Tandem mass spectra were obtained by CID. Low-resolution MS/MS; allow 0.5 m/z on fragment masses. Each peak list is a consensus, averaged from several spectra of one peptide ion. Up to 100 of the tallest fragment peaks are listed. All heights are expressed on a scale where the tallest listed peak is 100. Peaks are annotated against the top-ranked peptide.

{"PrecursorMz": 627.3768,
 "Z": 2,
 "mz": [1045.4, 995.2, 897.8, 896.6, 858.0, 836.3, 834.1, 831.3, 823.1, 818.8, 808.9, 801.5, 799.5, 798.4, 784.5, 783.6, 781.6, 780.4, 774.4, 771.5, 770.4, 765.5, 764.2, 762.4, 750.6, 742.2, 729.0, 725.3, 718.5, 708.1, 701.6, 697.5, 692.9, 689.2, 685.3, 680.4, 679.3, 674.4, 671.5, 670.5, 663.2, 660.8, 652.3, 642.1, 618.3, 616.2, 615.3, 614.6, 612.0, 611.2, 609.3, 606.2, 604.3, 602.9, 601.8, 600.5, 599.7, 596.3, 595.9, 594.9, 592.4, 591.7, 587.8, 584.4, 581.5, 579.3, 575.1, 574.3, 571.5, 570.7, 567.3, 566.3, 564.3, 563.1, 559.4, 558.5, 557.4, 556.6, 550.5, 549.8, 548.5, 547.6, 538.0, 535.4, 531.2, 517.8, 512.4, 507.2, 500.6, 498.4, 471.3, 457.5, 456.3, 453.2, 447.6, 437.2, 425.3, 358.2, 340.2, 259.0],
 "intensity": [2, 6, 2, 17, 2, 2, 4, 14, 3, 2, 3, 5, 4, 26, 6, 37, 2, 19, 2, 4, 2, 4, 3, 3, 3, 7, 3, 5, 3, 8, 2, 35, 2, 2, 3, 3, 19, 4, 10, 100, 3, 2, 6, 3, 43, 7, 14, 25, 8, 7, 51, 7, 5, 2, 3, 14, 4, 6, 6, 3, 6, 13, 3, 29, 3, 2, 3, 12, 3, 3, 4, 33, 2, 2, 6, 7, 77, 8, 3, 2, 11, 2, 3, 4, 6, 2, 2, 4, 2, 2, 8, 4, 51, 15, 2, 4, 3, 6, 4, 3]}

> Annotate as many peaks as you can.
- y4, 456.3
- y5 +T, 557.4
- y6 +L, 670.5
- y7 +I, 783.6
- y8 +L, 896.6
- b3 +EEV, 358.2
- b4 +L, 471.3
- b5 +I, 584.4
- b6 +L, 697.5
- b7 +T, 798.4
- b3-H2O, 340.2
- b4-H2O, 453.2
- b5-H2O, 566.3
- precursor-H2O++, 618.3
- y5 M+1, 558.5
- b5-H2O M+1, 567.3
- y6 M+1, 671.5
- y7 M+1, 784.5
- b7 M+1, 799.5

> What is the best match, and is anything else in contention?
EEVLILTPIAR
Posterior probability: 99%

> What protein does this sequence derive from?
Mannan polymerase complex subunit mnn9 (mnn9, O36022), residues 66 to 76.

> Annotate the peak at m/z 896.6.
It is y8 at m/z 896.6: the last 8 residues (LILTPIAR), charge 1+.

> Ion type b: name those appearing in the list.
b3, b4, b5, b6 and b7.

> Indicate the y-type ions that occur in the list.
y4, y5, y6, y7 and y8.